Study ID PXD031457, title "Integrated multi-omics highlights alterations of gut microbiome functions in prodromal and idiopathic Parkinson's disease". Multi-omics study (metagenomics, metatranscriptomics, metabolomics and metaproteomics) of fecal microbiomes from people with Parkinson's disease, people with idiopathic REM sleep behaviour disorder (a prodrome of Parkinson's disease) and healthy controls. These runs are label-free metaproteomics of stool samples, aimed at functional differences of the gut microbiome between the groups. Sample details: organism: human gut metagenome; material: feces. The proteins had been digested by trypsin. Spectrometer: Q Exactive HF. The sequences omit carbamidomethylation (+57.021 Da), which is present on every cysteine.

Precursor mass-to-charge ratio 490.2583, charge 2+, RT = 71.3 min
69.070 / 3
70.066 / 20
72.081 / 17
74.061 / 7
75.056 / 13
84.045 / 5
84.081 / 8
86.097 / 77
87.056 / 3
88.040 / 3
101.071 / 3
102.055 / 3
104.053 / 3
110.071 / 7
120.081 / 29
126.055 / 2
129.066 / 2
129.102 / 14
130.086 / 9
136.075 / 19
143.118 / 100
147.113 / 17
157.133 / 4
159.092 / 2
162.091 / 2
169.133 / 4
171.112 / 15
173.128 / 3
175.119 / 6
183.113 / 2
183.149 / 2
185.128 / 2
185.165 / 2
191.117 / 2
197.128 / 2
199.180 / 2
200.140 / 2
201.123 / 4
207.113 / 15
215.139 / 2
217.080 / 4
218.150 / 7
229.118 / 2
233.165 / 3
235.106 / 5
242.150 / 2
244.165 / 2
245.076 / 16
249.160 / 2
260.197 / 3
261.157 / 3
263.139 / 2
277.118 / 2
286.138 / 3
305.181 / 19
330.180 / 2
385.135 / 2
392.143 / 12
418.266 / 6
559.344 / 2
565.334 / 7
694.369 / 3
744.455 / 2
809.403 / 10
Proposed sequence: GIDEFLSAK [99%]
Backbone bonds with an ion: 7 of 8
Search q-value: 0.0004
What each peak is: 147.113 is y1; 218.150 is y2; 305.181 is y3; 418.266 is y4; 565.334 is y5; 694.369 is y6; 809.403 is y7; 171.112 is b2; 286.138 is b3; 129.102 is y1-H2O; 130.086 is y1-NH3; 200.140 is y2-H2O; 201.123 is y2-NH3; 143.118 is a2; 217.080 is internal-DE-CO; 229.118 is internal-ID; 245.076 is internal-DE; 277.118 is internal-EF; 392.143 is internal-DEF; 84.045 is imm. E-H2O; 84.081 is imm. K-NH3; 86.097 is imm. L/I; 88.040 is imm. D; 102.055 is imm. E; 120.081 is imm. F